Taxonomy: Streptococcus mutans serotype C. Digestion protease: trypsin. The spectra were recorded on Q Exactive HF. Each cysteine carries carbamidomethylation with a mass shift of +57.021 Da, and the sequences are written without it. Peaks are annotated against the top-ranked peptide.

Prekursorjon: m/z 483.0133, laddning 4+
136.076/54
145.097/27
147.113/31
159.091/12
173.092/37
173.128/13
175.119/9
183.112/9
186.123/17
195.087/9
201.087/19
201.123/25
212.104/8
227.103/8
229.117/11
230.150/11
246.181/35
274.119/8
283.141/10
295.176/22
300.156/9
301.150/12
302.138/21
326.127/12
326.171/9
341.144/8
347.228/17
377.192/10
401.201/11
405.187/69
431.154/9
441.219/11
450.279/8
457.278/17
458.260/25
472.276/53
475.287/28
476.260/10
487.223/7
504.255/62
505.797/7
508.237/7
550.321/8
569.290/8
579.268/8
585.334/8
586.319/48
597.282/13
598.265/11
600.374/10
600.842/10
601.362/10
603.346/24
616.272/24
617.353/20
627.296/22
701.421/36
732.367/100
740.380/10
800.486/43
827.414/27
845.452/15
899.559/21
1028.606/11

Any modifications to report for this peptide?
Nope.

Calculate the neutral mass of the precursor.
1928.024 Da, obtained as 4 × (m/z − 1.00728).

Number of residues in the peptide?
Number of residues: 17.

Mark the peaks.
y1 = 147.113; y2 = 246.181; y4 = 472.276; y5 = 600.374; y6 = 701.421; y7 = 800.486; y8 = 899.559; y8^2 = 450.279; y9 = 1028.606; y10^2 = 550.321; y11^2 = 600.842; b2 = 186.123; b3 = 301.150; b5 = 616.272; y9-H2O^2 = 505.797; b3-H2O = 283.141; b5-H2O = 598.265; int AEV = 300.156; int PEV = 326.171; int TAEV = 401.201; int DWE = 431.154; W immonium = 159.091

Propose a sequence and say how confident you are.
GKDWEITAEVVTKPEVK
Confidence: secure

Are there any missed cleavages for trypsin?
Total missed: 1 (after K2).

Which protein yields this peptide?
Trigger factor (tig, Q8CWZ6), residues 101 to 117.

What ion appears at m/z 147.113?
It is y1 at m/z 147.113: the last residue (K), charge 1+.

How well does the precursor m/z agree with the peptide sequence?
By calculation the m/z is 483.0136, which means an error of -0.7 ppm.